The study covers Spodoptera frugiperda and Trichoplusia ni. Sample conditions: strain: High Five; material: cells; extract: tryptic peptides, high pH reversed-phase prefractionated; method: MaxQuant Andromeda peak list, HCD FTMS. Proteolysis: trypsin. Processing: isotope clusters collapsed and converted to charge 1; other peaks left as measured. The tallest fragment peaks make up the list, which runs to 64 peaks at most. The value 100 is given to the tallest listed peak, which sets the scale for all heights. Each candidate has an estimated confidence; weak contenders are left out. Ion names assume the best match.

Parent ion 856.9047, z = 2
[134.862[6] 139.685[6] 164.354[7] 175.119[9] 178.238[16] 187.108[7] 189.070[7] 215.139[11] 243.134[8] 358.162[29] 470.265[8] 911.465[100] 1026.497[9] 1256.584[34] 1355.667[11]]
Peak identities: 175.119 y1 +R; 911.465 y7; 1026.497 y8 +D; 1256.584 y10 +TE; 243.134 b2 +LE; 358.162 b3 +D; 215.139 a2
Hits: {"LEDVTEDPFTDLYR": "90%"}
Modifications: none
Chemical formula: C76H113N17O28
Precursor error: +0.4 ppm
Specificity: one end was not made by the enzyme
Order not shown by the fragments: L1-E2, T5-E6, P8-Y13